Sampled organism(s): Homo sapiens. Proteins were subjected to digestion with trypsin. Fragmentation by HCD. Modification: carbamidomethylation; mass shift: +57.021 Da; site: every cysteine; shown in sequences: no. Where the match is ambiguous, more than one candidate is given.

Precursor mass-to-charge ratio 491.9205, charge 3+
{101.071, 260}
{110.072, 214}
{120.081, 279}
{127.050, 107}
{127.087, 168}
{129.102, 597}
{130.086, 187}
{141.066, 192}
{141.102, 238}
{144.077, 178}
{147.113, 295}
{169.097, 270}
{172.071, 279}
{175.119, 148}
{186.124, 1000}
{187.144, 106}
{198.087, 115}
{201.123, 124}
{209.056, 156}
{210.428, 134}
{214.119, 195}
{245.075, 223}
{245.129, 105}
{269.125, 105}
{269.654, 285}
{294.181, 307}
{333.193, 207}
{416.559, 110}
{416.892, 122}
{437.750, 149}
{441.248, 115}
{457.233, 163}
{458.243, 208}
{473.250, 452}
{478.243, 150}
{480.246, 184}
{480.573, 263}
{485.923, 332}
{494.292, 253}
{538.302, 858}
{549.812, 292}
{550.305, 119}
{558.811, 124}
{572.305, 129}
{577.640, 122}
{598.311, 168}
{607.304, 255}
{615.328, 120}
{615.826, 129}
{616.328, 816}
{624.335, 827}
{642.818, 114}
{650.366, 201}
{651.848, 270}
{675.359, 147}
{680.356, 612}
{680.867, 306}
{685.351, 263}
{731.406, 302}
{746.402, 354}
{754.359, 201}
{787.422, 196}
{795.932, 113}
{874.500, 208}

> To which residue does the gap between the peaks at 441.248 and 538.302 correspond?
Peak-to-peak difference 97.054; matches proline (P), residue mass 97.053.

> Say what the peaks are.
ion	m/z
y1	147.113
y2	294.181
y3	441.248
y4	538.302
y4(2+)	269.654
y5	675.359
y6	746.402
y7	874.500
y7(2+)	437.750
y8(2+)	494.292
y9(2+)	558.811
y10(2+)	616.328
y11(2+)	651.848
y12(2+)	680.356
b2	172.071
y1-H2O	129.102
y1-NH3	130.086
y9-H2O(2+)	549.812
y9-NH3(2+)	550.305
a2	144.077
internal DE	245.075
internal PF	245.129
immonium H	110.072
immonium F	120.081

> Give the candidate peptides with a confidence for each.
NGADEIKAHPFFK
Certainty: near certain, 99%
Other contenders: nothing close

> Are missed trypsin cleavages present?
Number missed: 1, directly after K7.